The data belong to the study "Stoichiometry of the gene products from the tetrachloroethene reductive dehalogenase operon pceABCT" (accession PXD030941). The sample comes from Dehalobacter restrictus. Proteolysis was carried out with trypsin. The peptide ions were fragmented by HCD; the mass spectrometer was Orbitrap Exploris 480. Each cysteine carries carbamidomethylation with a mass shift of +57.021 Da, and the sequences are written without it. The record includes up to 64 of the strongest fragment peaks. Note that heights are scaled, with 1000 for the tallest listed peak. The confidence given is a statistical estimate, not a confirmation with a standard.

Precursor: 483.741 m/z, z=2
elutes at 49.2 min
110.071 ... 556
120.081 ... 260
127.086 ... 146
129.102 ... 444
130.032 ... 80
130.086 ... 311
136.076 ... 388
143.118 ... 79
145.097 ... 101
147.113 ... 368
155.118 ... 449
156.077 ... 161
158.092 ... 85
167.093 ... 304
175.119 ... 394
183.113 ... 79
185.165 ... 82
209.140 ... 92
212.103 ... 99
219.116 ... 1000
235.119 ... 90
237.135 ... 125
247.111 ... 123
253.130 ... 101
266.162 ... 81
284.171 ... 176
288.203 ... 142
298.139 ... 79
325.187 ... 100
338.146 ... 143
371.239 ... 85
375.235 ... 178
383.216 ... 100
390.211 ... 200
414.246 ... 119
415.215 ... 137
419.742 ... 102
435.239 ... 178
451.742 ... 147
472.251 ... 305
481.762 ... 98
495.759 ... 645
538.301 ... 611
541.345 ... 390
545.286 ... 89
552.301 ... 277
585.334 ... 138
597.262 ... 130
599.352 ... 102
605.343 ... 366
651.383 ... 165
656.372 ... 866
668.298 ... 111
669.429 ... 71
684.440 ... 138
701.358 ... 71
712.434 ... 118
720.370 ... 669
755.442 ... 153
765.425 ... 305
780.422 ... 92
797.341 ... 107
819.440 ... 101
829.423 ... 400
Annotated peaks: {"219.116": "a(2)", "656.372": "y(6)-CH4SO", "720.370": "y(6)", "175.119": "y(1)", "541.345": "y(5)-CH4SO", "605.343": "y(5)", "435.239": "y(3)", "755.442": "y(7)-CH4SO", "451.742": "precursor-CH4SO^2", "288.203": "y(2)", "247.111": "b(2)", "819.440": "y(7)", "158.092": "y(1)-NH3", "371.239": "y(3)-CH4SO", "183.113": "b(2)-CH4SO", "298.139": "b(3)-CH4SO"}
Putative peptide: M(ox)VDGIM(ox)IR
Estimated probability: 99%
Mods: oxidation on M1 and oxidation on M6
Chemical formula: C39H71N11O13S2
Calculated mass: 965.4674 Da
Protein match: Ornithine carbamoyltransferase (argF, A0A857DND0)
Residues: 105-112
Species: Dehalobacter restrictus
Order not shown by the fragments: G4-I5
Probable second peptide in the scan: HVSESGAELYSIR/3 at m/z 483.24, with b(2) 237.135, y(3) 375.235, y(4) 538.301, b(6) 597.262, y(5) 651.383, b(7) 668.298, y(6) 780.422, b(8) 797.341